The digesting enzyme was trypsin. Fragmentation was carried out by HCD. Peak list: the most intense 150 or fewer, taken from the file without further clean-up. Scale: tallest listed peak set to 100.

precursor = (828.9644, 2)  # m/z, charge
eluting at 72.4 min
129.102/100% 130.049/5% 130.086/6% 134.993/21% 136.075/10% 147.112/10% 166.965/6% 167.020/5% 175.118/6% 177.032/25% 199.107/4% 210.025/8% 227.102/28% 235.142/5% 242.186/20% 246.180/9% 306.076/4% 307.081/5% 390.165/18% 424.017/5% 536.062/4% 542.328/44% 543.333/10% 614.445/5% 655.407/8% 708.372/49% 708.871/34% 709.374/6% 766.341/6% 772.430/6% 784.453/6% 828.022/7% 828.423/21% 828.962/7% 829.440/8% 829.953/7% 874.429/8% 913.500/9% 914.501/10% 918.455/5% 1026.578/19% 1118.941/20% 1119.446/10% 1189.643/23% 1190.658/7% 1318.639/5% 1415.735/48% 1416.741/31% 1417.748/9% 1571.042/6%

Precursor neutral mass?
1655.914 Da; that is (m/z − 1.00728) times 2.

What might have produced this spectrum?
LKPQ[Deamidated]YLEELPGQLK 0.99

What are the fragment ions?
y1 (147.112), y5 (542.328), y6 (655.407), y7 (784.453), y8 (913.500), y9 (1026.578), y10 (1189.643), y12 (1415.735), y12++ (708.372), b2 (242.186), y1-H2O (129.102), y1-NH3 (130.086), prec++ (828.962), internal PQ[Deamidated]-CO (199.107), internal PQ[Deamidated] (227.102), internal PQ[Deamidated]Y (390.165), immonium Y (136.075), y5 iso1 (543.333), y12++ iso1 (708.871), y12++ iso2 (709.374), y8 iso1 (914.501), y12 iso1 (1416.741), y12 iso2 (1417.748)

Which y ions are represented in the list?
y1, y5, y6, y7, y8, y9, y10 and y12.

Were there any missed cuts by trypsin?
No site was missed.

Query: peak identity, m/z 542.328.
The peak at m/z 542.328 comes from y5, that is, the last 5 residues (PGQLK), charge 1+.

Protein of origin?
Glutathione S-transferase Mu 3 (GSTM3, P21266), residues 127 to 140.